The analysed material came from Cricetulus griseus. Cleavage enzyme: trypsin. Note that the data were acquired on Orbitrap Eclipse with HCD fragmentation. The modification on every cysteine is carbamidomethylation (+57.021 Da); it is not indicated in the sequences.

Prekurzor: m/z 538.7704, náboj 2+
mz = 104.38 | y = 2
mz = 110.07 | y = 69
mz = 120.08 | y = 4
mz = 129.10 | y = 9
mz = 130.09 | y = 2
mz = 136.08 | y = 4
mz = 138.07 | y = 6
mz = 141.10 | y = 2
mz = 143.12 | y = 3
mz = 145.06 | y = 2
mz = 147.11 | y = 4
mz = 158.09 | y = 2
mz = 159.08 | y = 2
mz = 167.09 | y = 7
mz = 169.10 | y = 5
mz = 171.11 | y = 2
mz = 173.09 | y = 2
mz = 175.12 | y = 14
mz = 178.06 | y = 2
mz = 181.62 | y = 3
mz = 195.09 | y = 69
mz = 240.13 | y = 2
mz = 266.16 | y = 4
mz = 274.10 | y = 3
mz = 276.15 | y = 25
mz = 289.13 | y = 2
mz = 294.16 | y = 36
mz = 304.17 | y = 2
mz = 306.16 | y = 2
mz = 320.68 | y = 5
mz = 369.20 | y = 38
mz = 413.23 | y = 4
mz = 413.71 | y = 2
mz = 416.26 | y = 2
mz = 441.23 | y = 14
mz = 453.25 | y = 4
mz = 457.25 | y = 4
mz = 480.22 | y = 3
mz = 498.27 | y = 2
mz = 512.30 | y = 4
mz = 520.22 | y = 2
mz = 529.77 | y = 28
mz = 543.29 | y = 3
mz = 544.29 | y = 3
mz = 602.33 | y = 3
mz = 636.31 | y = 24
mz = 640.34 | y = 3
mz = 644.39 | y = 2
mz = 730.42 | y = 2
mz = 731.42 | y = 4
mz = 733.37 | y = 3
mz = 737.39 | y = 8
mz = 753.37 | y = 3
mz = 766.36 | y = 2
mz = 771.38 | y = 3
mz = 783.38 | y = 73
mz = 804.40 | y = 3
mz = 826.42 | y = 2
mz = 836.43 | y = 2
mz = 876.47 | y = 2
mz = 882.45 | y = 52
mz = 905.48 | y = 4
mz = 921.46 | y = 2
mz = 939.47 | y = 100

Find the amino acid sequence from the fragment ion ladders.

The neutral mass of the precursor (m/z 538.7704, 2+) is 1075.526 Da.

Reading the y ions from the C-terminus, with water plus a proton (19.018) as the start:
y1 175.12: +156.10 = R
y2 306.16: +131.04 = M
y4 480.22: +174.06 = possibly S + S
y? 636.31: +156.09 = a gap, perhaps R, or G + V
y? 783.38: +147.07 = F
y? 882.45: +99.07 = V
y? 939.47: +57.02 = G
The whole peptide (MH+) lies 137.06 above the last y ion, matching H

b ions read from the N-terminal end; the starting point is a proton (1.007):
b2 195.09: +194.08 = a gap, perhaps G + H
b3 294.16: +99.07 = V
b4 441.23: +147.07 = F
b? 771.38: +330.15 = an unassigned stretch
Going from the last b ion to the whole peptide (MH+ minus water): 287.14 = a gap, perhaps M + R, or T + W

Sequence with mass gaps: HGVF[156.09][174.06]MR.

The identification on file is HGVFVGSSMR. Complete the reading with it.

156.09: VG, 156.090 by calculation
174.06: SS, 174.064 by calculation
Peptide mass: 1075.523 Da (calculated).

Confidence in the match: confident
Fragment annotation: 175.12 is y1 +R | 306.16 is y2 +M | 480.22 is y4 +SS | 636.31 is y6 +VG | 783.38 is y7 +F | 882.45 is y8 +V | 939.47 is y9 +G | 195.09 is b2 +HG | 294.16 is b3 +V | 441.23 is b4 +F | 771.38 is b8 | 158.09 is y1-NH3 | 289.13 is y2-NH3 | 520.22 is y5-NH3 | 766.36 is y7-NH3 | 921.46 is y9-H2O | 276.15 is b3-H2O | 753.37 is b8-H2O | 167.09 is a2 | 266.16 is a3 | 413.23 is a4 | 529.77 is prec-H2O^2 | 145.06 is int GS | 304.17 is int GVF | 110.07 is H immonium | 120.08 is F immonium